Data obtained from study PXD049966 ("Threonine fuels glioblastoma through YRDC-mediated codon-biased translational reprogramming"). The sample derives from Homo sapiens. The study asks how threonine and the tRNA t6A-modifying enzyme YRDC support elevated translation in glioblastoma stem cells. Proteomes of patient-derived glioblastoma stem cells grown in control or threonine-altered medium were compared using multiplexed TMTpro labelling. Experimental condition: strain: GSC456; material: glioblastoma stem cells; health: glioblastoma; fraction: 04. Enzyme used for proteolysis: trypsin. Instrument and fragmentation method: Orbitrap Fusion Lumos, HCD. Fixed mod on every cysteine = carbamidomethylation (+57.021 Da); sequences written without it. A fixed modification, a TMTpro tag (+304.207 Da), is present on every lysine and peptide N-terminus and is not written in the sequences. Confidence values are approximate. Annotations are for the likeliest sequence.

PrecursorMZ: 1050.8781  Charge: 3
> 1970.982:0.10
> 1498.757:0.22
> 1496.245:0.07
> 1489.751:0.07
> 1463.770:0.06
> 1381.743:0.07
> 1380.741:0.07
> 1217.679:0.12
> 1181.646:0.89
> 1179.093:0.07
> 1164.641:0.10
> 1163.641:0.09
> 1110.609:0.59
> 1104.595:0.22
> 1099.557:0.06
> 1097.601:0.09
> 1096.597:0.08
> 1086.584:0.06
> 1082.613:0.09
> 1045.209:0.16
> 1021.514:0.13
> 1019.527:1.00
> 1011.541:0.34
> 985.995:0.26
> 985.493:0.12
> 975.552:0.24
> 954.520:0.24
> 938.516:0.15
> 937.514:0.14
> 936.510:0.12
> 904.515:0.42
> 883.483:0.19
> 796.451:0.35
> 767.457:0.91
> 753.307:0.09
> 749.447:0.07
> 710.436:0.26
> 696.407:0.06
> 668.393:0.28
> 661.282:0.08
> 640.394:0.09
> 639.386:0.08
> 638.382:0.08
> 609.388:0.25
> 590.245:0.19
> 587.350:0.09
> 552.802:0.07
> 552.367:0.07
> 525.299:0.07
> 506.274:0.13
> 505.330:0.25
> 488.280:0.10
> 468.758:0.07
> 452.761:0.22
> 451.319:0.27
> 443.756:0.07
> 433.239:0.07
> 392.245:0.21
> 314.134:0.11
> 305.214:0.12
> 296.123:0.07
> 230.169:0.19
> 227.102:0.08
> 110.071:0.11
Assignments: {"110.071": "Imm-H", "227.102": "internal PE", "296.123": "internal PES-H2O", "305.214": "tag ion", "314.134": "internal PES", "392.245": "b1", "443.756": "y6-H2O²⁺", "451.319": "y1", "452.761": "y6²⁺", "488.280": "y7²⁺", "505.330": "b2", "552.367": "y2", "552.802": "y8²⁺", "590.245": "internal PESFE", "609.388": "y3", "640.394": "a3", "668.393": "b3", "710.436": "y4", "749.447": "y5-H2O", "753.307": "internal PESFEY", "767.457": "y5", "796.451": "b4", "883.483": "b5", "904.515": "y6", "936.510": "b6-H2O", "937.514": "b6-H2O iso1", "938.516": "b6-H2O iso2", "954.520": "b6", "975.552": "y7", "985.493": "y15²⁺", "985.995": "y15²⁺ iso1", "1011.541": "b7", "1045.209": "precursor-NH3³⁺", "1082.613": "a8", "1086.584": "y8-H2O", "1104.595": "y8", "1110.609": "b8", "1163.641": "b9-H2O", "1164.641": "b9-H2O iso1", "1181.646": "b9", "1217.679": "y9", "1380.741": "y10", "1381.743": "y10 iso1"}
Potential peptides:
- SLYQSAGVAPESFEYIEAHGTGTK, 99%
Mods: only the fixed ones | Molecular formula: C129[13C]14H218N30[15N]4O45 | Calculated mass: 3149.6166 Da | Intensity explained: 76% | Species: Homo sapiens | Order not fixed by the main ion series: P10-E14